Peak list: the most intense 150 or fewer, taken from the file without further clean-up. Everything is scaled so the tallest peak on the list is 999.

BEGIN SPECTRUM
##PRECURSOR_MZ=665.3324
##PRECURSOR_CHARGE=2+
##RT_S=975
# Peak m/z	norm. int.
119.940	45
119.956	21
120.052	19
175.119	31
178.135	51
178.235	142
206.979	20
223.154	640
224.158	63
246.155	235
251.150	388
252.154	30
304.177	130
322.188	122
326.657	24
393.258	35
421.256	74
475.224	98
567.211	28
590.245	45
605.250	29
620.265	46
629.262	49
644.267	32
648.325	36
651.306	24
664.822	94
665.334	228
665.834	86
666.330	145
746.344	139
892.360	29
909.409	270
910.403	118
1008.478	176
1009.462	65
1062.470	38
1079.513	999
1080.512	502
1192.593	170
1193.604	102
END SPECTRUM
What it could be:
  HIAVYGVDNDAR (0.99)
Molecular formula: C57H88N18O19
Monoisotopic mass: 1328.6473 Da
Order not fixed by the main ion series: G6-V7, N9-D10
Peak identities:
| m/z | ion |
|---|---|
| 175.119 | y1 |
| 223.154 | a2 |
| 224.158 | a2 iso1 |
| 246.155 | y2 |
| 251.150 | b2 |
| 252.154 | b2 iso1 |
| 304.177 | b3-H2O |
| 322.188 | b3 |
| 393.258 | a4 |
| 421.256 | b4 |
| 475.224 | y4 |
| 590.245 | y5 |
| 665.334 | prec++ |
| 665.834 | prec++ iso1 |
| 746.344 | y7 |
| 909.409 | y8 |
| 1008.478 | y9 |
| 1062.470 | y10-NH3 |
| 1079.513 | y10 |
| 1080.512 | y10 iso1 |
| 1192.593 | y11 |
| 1193.604 | y11 iso1 |

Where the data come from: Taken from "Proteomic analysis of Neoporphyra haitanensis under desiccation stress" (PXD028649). Biological source: Pyropia haitanensis. Sample details: material: thalli; treatment: desiccation to 5% relative water content. The proteins had been digested by trypsin. Fragmentation was carried out by HCD, with Orbitrap Fusion Lumos as the instrument.